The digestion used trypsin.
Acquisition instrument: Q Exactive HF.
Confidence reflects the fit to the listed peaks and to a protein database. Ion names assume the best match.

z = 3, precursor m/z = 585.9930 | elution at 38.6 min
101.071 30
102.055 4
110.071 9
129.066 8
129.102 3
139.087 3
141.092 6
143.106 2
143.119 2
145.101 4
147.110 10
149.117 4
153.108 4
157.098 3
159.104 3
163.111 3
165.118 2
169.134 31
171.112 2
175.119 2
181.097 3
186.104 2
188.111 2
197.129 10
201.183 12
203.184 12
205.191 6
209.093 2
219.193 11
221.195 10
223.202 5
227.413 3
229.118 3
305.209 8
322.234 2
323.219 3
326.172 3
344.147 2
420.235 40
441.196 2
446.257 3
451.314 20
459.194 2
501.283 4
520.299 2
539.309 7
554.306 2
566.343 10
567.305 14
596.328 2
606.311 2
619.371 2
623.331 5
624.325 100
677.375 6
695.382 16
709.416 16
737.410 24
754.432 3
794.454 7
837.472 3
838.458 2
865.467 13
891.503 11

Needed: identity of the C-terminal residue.
Residue: lysine (K).

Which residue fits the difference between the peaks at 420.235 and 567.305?
gap=147.070; residue=phenylalanine (F); residue mass=147.068

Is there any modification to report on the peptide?
Yes, record an iTRAQ 8-plex tag on the N-terminus and an iTRAQ 8-plex tag on K10.

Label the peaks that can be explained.
y1 +K(+304.21) 451.314
y2 +D 566.343
y3 +E 695.382
y4 +V 794.454
y5 +P 891.503
y5^2+ 446.257
b1 +(+304.21)-D 420.235
b2 +F 567.305
b3 +G 624.325
b4 +I 737.410
b5 +Q 865.467
y3-H2O 677.375
y6-H2O^2+ 501.283
b3-H2O 606.311
a2 539.309
a3 596.328
a4 709.416
a5 837.472
internal PV-CO 169.134
internal GI 171.112
internal PV 197.129
internal VE 229.118
internal PVE 326.172
internal PVED 441.196
immonium Q 101.071
immonium E 102.055
cleaved tag 305.209

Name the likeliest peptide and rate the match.
(+304.21)-DFGIQPVEDK(+304.21) (prob. 99%)

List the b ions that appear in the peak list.
b1, b2, b3, b4 and b5.

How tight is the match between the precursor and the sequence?
We calculate m/z 585.9961, so the error is -5.3 ppm.

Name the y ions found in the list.
y1, y2, y3, y4 and y5.